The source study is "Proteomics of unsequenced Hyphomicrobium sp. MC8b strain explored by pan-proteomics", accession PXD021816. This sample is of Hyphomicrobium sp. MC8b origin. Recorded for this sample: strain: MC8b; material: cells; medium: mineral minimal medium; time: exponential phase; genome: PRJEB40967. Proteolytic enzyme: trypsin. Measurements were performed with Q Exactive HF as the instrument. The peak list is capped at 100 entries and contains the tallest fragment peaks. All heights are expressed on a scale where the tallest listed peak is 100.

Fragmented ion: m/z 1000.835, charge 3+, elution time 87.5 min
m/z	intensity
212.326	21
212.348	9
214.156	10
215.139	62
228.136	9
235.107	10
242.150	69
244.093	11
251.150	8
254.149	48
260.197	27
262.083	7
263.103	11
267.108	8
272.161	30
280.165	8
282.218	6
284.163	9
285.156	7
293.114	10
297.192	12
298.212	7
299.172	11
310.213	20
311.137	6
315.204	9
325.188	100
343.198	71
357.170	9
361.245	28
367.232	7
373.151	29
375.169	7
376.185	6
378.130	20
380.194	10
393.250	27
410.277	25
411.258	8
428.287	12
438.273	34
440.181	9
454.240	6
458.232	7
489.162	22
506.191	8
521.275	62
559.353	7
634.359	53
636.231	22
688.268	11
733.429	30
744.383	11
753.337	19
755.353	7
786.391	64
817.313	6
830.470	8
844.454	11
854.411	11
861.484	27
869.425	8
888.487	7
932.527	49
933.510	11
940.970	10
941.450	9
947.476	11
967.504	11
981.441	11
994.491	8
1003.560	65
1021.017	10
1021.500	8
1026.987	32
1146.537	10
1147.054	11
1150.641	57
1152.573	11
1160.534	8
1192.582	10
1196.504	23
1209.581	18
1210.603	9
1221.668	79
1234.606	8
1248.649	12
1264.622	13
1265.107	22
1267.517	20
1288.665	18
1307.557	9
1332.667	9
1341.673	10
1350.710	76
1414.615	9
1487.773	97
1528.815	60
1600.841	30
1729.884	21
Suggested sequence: AGLTLQDFDFYELHEAFAAQVLC[Carbamidomethyl]TLK, probability 0.80 / AGLTLQDFDFYEIHEAFAAQVLC[Carbamidomethyl]TLK, probability 0.20
The I/L forms fit the peaks equally well.
Peak labels (top candidate): 325.188 [b4-H2O]; 1487.773 [y13]; 1221.668 [y11]; 1350.710 [y12]; 343.198 [b4]; 242.150 [b3]; 1003.560 [y9]; 215.139 [int(LT)]; 521.275 [y4]; 634.359 [y5]; 932.527 [y8]; 254.149 [int(GLT-H2O)]; 438.273 [b5-H2O]; 272.161 [int(GLT)]; 1600.841 [y14]; 733.429 [y6]; 361.245 [y3]; 861.484 [y7]; 260.197 [y2]; 1729.884 [y15]; 378.130 [int(DFD)]; 244.093 [int(QD)]; 744.383 [y13^2]; 299.172 [int(AQV)]; 844.454 [y7-NH3]; 263.103 [int(DF)]; 380.194 [int(ELH)]; 293.114 [int(YE)]; 214.156 [a3]; 235.107 [int(DF-CO)]; 315.204 [a4]; 228.136 [int(QV)]; 440.181 [int(FYE)]; 251.150 [int(LH)]; 506.191 [int(QDFD)]; 267.108 [int(HE)]; 375.169 [int(LC[Carbamidomethyl]T)]; 262.083 [int(C[Carbamidomethyl]T)]; 311.137 [int(FY)]